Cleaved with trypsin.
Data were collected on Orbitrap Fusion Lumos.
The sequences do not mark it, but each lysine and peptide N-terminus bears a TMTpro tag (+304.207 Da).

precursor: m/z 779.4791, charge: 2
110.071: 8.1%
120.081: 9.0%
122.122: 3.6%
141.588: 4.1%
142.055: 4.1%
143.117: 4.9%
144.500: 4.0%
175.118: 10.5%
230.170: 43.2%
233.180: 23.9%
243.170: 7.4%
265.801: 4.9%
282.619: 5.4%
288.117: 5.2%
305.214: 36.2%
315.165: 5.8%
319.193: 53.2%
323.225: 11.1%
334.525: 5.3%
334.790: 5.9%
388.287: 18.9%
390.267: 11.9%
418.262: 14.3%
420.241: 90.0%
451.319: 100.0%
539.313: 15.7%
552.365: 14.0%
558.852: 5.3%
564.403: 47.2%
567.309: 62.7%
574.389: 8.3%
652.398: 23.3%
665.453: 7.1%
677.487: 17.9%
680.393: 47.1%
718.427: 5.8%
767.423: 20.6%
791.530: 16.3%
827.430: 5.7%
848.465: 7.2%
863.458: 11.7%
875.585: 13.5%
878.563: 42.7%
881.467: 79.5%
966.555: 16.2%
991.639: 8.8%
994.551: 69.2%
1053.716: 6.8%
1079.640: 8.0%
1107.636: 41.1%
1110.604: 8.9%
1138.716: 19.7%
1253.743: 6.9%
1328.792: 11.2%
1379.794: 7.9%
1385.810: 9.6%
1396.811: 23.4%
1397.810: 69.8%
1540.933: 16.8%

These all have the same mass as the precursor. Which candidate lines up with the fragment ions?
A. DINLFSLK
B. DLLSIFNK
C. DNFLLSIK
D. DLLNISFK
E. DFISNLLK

E fits best. b and y ions that find a matching peak: 6 for A, 4 for B, 6 for C, 4 for D and 14 for E.

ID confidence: 99%
Fragment assignments: 451.319 (y1), 420.241 (b1), 881.467 (b5), 994.551 (b6), 567.309 (b2), 564.403 (y2), 680.393 (b3), 878.563 (y5), 1107.636 (b7), 305.214 (cleaved tag), 652.398 (a3), 767.423 (b4), 1138.716 (y7), 677.487 (y3), 791.530 (y4), 966.555 (a6), 539.313 (a2), 863.458 (b5-H2O), 120.081 (F immonium), 991.639 (y6), 1079.640 (a7), 315.165 (int. ISN)